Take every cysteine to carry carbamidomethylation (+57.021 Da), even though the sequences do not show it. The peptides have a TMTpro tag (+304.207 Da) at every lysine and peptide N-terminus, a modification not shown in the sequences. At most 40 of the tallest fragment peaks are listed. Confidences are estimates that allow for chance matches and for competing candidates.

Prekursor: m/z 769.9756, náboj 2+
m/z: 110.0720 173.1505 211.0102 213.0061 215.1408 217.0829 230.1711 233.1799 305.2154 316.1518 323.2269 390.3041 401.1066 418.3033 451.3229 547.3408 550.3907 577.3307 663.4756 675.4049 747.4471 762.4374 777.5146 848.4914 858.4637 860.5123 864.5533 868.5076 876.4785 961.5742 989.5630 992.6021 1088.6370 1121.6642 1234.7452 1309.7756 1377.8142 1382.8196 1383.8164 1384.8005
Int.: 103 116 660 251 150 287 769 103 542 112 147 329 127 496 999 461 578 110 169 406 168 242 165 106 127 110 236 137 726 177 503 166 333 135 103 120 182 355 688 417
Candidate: LEQSNIVK
P(correct): 99%
Formula: C56[13C]14H121N13[15N]4O20
Precursor error: +2.7 ppm
Source protein: Peptidyl-prolyl cis-trans isomerase FKBP4 (Fkbp4, P30416)
Order not shown by the fragments: none
Peak identities: 451.3229 is y1, 550.3907 is y2, 663.4756 is y3, 777.5146 is y4, 864.5533 is y5, 992.6021 is y6, 1121.6642 is y7, 418.3033 is b1, 547.3408 is b2, 675.4049 is b3, 762.4374 is b4, 876.4785 is b5, 989.5630 is b6, 1088.6370 is b7, 858.4637 is b5-H2O, 390.3041 is a1, 961.5742 is a6, 305.2154 is whole tag

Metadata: The sample under study is from Mus musculus. Proteins were digested with trypsin. Mass spectrometer used: Orbitrap Fusion Lumos.